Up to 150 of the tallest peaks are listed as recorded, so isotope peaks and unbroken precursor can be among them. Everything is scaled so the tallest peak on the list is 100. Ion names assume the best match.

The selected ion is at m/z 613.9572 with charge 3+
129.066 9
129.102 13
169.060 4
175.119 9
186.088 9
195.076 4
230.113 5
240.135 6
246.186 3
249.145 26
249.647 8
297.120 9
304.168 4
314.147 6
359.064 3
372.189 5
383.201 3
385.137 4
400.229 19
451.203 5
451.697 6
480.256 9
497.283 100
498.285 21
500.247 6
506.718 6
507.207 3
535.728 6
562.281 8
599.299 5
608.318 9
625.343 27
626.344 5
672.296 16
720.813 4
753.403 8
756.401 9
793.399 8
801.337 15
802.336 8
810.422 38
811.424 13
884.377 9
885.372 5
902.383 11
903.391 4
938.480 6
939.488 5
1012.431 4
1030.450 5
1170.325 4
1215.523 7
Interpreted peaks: 175.119 is y1, 186.088 is internal-QG, 230.113 is internal-TQ, 240.135 is b2-H2O, 249.145 is y4^2, 249.647 is y4^2 iso1, 314.147 is internal-QGQ, 372.189 is b3, 383.201 is y3-NH3, 400.229 is y3, 451.697 is b8^2, 480.256 is y4-NH3, 497.283 is y4, 498.285 is y4 iso1, 500.247 is b4, 506.718 is b9-H2O^2, 507.207 is b9-NH3^2, 535.728 is b10-NH3^2, 608.318 is y5-NH3, 625.343 is y5, 626.344 is y5 iso1, 672.296 is b6, 720.813 is b13^2, 753.403 is y6, 793.399 is y7-NH3, 801.337 is b7, 802.336 is b7 iso1, 810.422 is y7, 811.424 is y7 iso1, 884.377 is b8-H2O, 885.372 is b8-H2O iso1, 902.383 is b8, 903.391 is b8 iso1, 938.480 is y8, 939.488 is y8 iso1, 1012.431 is b9-H2O, 1030.450 is b9, 1215.523 is b11
Peptide: KENQGDETQGQQPPQR (confidence 0.99)
Chemical formula: C73H118N26O30
Precursor error: -0.5 ppm
Explained intensity: 84%
Protein's organism: Homo sapiens
Observed mass: 1838.850 Da
Order not fixed by the main ion series: K1-N3, G5-D6, P14-Q15

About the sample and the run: Sample species: Homo sapiens. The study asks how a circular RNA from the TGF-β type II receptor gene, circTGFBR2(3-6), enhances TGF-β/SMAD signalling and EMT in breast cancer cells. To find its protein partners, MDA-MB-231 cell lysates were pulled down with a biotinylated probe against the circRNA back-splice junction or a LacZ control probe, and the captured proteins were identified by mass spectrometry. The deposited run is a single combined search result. Recorded for this sample: strain: MDA-MB-231; material: cell lysate; extract: RNA pull-down with biotinylated antisense probe, on-bead tryptic digest. Digestion: trypsin. The measurements used Orbitrap Exploris 480 as the mass spectrometer and HCD for fragmentation.